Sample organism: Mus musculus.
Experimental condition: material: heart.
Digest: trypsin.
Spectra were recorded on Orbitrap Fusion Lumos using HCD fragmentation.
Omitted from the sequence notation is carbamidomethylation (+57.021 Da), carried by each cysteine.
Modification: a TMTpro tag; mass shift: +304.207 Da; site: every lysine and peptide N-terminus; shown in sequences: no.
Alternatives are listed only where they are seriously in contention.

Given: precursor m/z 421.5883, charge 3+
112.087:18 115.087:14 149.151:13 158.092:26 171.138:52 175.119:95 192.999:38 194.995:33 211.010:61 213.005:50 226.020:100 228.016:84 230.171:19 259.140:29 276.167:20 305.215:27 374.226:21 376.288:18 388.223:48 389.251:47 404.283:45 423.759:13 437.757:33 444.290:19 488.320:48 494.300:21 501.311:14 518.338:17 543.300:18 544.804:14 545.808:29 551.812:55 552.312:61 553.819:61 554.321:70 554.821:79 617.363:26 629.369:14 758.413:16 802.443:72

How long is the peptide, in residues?
Residue count: 8.

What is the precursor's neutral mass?
The expression (m/z − 1.00728) × 3 evaluates to 1261.743 Da.

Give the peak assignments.
175.12: y(1) +R
276.17: y(2) +T
389.25: y(3) +L
488.32: y(4) +V
617.36: y(5) +E
802.44: y(7) +GQ
518.34: b(2) +RG
388.22: b(4)++ +QE
437.76: b(5)++ +V
494.30: b(6)++ +L
158.09: y(1)-NH3
259.14: y(2)-NH3
501.31: b(2)-NH3
629.37: b(3)-NH3
758.41: b(4)-NH3
112.09: imm(R-NH3)
305.22: tag ion

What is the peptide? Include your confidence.
#1 RGQEVLTR, 0.99

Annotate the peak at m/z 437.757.
The signal at m/z 437.757 corresponds to b(5)++, namely the first 5 residues (RGQEV), charge 2+.

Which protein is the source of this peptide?
Acyl-CoA dehydrogenase family member 11 (Acad11, Q80XL6), residues 377 to 384.